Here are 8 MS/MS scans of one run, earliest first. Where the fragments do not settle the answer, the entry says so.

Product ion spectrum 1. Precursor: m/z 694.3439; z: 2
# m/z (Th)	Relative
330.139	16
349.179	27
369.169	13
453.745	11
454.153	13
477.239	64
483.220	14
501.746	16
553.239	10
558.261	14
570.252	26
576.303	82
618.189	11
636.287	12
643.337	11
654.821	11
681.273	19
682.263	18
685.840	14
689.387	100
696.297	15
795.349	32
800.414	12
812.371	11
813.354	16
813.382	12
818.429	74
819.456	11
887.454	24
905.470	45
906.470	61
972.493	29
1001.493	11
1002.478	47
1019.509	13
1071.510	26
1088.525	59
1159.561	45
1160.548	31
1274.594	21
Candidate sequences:
1. EVAS(-h2o)NSELVQSSR (0.85)
2. another sequence or form (0.15)
Explained peaks: 349.179 y3 | 477.239 y4 | 576.303 y5 | 689.387 y6 | 818.429 y7 | 905.470 y8 | 1019.509 y9 | 1088.525 y10 | 1159.561 y11 | 369.169 b4 | 483.220 b5 | 570.252 b6 | 812.371 b8 | 800.414 y7-H2O | 887.454 y8-H2O | 1001.493 y9-H2O | 1002.478 y9-NH3 | 501.746 y9-NH3(2+) | 1071.510 y10-NH3 | 681.273 b7-H2O | 682.263 b7-NH3 | 795.349 b8-NH3

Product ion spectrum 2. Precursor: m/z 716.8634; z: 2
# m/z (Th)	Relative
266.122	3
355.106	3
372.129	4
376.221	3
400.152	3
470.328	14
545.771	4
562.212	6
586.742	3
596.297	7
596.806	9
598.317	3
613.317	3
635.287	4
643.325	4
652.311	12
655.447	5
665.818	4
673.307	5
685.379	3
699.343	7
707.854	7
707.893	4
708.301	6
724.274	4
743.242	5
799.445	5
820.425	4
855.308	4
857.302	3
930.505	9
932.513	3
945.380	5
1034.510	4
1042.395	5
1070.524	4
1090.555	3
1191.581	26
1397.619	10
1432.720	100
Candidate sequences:
1. LQTC(cam)C(cam)DK(cam)PLLK (0.75)
2. another sequence or form (0.25)
Explained peaks: 470.328 y4 | 655.447 y5 | 930.505 y7 | 545.771 y8(2+) | 1191.581 y9 | 596.297 y9(2+) | 945.380 b7-H2O | 707.854 prec-H2O(2+) | 1432.720 prec

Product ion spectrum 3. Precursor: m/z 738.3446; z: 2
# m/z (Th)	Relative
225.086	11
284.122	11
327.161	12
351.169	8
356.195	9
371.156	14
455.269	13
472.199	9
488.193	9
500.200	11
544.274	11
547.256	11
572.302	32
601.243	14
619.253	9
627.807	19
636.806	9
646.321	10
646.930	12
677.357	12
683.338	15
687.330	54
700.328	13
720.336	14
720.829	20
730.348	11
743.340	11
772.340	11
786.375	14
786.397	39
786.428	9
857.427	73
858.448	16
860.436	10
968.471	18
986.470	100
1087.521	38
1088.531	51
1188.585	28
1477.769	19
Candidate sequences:
1. GETTTEAVDAAT(-h2o)AEK (0.60)
2. GETTTEAVDAATAE(-h2o)K (0.30)
3. another sequence or form (0.10)
The peaks do not settle the modification site.
Explained peaks, assuming the first: 572.302 y6 | 687.330 y7 | 786.397 y8 | 857.427 y9 | 986.470 y10 | 1087.521 y11 | 544.274 y11(2+) | 1188.585 y12 | 619.253 b6 | 968.471 y10-H2O | 636.806 y13-NH3(2+) | 371.156 b4-H2O | 472.199 b5-H2O | 601.243 b6-H2O | 284.122 int(T(-h2o)AE) | 1088.531 y11 M+1

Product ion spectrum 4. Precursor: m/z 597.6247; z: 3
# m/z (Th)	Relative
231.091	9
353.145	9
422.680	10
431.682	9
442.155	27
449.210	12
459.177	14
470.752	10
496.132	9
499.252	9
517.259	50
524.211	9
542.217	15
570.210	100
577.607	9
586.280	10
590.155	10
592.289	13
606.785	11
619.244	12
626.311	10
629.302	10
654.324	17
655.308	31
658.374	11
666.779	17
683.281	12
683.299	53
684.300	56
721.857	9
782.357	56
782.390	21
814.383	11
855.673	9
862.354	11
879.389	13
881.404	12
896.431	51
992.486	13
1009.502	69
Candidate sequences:
1. QES(-h2o)DQLVLNQHPASDK (0.35)
2. QESD(-h2o)QLVLNQHPASDK (0.25)
3. QE(-h2o)SDQLVLNQHPASDK (0.25)
4. another sequence or form (0.15)
The peaks do not settle the modification site.
Explained peaks, assuming the first: 517.259 y5 | 654.324 y6 | 782.390 y7 | 896.431 y8 | 442.155 b4 | 570.210 b5 | 683.299 b6 | 782.357 b7 | 1009.502 b9 | 721.857 b13(2+) | 499.252 y5-H2O | 879.389 y8-NH3 | 992.486 b9-NH3 | 629.302 b11-NH3(2+) | 814.383 b15-NH3(2+) | 542.217 a5 | 655.308 a6

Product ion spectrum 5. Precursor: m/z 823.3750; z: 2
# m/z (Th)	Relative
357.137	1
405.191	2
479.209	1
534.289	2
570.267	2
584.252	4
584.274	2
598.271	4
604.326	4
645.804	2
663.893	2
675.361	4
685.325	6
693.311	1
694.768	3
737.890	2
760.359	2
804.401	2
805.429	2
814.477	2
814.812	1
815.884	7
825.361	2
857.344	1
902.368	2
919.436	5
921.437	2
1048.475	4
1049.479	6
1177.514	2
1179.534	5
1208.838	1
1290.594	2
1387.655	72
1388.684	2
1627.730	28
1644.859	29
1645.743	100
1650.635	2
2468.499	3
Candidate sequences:
1. EEPLEEDEAAKEEK (0.99)
Explained peaks: 405.191 y3 | 604.326 y5 | 675.361 y6 | 804.401 y7 | 919.436 y8 | 1048.475 y9 | 1177.514 y10 | 1290.594 y11 | 645.804 y11(2+) | 1387.655 y12 | 598.271 b5 | 685.325 y12-H2O(2+) | 1645.743 prec | 584.252 int(PLEED) | 1049.479 y9 M+1

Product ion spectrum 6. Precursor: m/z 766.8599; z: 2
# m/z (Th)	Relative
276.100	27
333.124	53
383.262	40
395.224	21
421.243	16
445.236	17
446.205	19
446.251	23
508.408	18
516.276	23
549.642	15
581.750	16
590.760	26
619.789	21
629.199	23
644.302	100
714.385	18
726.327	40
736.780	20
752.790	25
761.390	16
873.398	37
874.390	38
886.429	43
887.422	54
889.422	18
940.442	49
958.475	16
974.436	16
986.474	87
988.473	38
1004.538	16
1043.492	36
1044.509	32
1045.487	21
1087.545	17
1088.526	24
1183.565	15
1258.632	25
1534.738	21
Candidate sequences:
1. ITPPVTC(cam)GNFIGPC(cam) (0.80)
2. another sequence or form (0.20)
Explained peaks: 276.100 y2 | 333.124 y3 | 446.205 y4 | 940.442 b9 | 1087.545 b10 | 1183.565 b11-NH3

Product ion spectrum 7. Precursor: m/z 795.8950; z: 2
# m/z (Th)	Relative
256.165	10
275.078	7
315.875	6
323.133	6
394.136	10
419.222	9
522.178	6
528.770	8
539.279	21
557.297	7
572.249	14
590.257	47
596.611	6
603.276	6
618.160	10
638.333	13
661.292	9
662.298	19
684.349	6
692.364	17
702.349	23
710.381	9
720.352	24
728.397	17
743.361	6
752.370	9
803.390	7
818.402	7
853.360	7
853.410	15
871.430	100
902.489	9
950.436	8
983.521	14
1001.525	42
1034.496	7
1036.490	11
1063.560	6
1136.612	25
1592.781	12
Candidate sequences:
1. TTAPSVYPLAPVC(cam)GGT (0.90)
Explained peaks: 394.136 y4 | 590.257 y6 | 661.292 y7 | 871.430 y9 | 1034.496 y10 | 557.297 b6 | 720.352 b7 | 1001.525 b10 | 572.249 y6-H2O | 853.410 y9-H2O | 539.279 b6-H2O | 702.349 b7-H2O | 983.521 b10-H2O | 275.078 int(C(cam)GG) | 638.333 int(PLAPVC(cam))

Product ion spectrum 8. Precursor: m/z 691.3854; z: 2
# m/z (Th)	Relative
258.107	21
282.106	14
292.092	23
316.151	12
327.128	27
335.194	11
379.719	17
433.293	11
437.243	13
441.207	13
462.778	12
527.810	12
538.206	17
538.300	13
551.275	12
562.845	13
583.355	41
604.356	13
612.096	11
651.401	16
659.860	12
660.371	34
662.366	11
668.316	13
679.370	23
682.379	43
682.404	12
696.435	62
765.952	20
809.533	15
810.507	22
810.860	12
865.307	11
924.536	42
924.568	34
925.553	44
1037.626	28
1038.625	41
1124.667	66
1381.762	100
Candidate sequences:
1. (cam)-EASIDILHSIVK (0.55)
2. E(cam)ASIDILHSIVK (0.10)
3. another sequence or form (0.35)
The peaks do not settle the modification site.
Explained peaks, assuming the first: 583.355 y5 | 696.435 y6 | 809.533 y7 | 924.536 y8 | 462.778 y8(2+) | 1037.626 y9 | 1124.667 y10 | 562.845 y10(2+) | 258.107 b2 | 327.128 b3-H2O | 668.316 b6-H2O | 682.379 prec-H2O(2+) | 1381.762 prec | 316.151 int(SID)

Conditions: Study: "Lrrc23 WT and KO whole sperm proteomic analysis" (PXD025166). Species of origin: Mus musculus. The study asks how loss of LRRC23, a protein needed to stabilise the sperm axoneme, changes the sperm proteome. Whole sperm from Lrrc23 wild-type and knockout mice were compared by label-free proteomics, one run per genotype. Experimental condition: material: sperm; genotype: Lrrc23 knockout; extract: urea lysate, trypsin digest. For digestion, trypsin was used. Spectra were acquired on timsTOF Pro.